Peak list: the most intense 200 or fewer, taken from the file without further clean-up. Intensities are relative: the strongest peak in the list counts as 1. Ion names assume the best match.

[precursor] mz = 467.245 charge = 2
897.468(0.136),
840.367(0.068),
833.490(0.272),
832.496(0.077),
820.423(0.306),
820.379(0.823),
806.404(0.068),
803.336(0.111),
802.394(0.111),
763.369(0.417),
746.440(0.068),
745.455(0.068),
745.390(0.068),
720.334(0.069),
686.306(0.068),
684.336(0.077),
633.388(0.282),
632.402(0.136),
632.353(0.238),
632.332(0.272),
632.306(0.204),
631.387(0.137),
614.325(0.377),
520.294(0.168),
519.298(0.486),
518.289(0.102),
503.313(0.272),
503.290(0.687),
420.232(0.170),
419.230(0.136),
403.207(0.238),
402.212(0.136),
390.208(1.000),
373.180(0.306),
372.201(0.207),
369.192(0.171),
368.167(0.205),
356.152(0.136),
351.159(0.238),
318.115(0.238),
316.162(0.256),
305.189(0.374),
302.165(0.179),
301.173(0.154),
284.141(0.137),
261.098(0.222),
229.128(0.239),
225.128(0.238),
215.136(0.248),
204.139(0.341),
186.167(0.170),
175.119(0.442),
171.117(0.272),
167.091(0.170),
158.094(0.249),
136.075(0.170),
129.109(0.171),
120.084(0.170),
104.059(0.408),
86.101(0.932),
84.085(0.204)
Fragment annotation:
y1+	175.119
y4+	390.208
y5+	503.290
y6+	632.332
y7+	763.369
y8+	820.379
y1-NH3+	158.094
y2-NH3+	229.128
y3-NH3+	316.162
y4-H2O+	372.201
y4-NH3+	373.180
y6-H2O+	614.325
y8-H2O+	802.394
b3-H2O+	284.141
Best candidate: LGMEIGSAR
How sure: 0.99
PTMs: none; Formula: C38H68N12O13S; Calculated mass: 932.4750 Da; Share of listed intensity explained: 37%; Bonds covered: 6 of 8; Order not shown by the fragments: G6-A8

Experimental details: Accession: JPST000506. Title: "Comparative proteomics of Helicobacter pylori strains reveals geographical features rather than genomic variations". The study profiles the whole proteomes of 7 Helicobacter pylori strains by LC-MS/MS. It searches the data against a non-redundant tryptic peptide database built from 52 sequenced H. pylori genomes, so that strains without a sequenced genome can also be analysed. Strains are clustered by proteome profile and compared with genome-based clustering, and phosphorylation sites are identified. Sample conditions: organism: Helicobacter pylori. Protease used: trypsin.